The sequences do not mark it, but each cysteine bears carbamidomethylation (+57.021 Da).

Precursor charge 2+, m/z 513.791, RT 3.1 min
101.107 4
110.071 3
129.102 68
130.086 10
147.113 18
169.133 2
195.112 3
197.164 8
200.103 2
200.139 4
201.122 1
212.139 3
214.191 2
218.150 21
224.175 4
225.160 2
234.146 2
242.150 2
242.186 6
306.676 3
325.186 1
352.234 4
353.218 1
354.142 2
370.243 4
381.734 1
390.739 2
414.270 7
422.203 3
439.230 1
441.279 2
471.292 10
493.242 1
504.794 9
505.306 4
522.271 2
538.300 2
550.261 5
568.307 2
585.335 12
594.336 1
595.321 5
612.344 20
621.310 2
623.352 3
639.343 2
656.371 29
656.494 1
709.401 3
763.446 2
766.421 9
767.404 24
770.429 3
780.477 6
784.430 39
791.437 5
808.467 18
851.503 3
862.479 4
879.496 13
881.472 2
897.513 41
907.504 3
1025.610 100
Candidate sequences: {"KQFPLHEK": 0.60}
Measured neutral mass: 1025.567 Da
Ions assigned:
| m/z | ion |
|---|---|
| 101.107 | a1 |
| 110.071 | imm(H) |
| 129.102 | y1-H2O |
| 130.086 | y1-NH3 |
| 147.113 | y1 |
| 504.794 | precursor-H2O++ |
| 623.352 | y5 |
| 770.429 | y6 |

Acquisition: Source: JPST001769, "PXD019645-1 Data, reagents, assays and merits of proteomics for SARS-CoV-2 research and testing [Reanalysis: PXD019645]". Proteins were proteolysed with trypsin. Acquisition instrument: Orbitrap Fusion Lumos.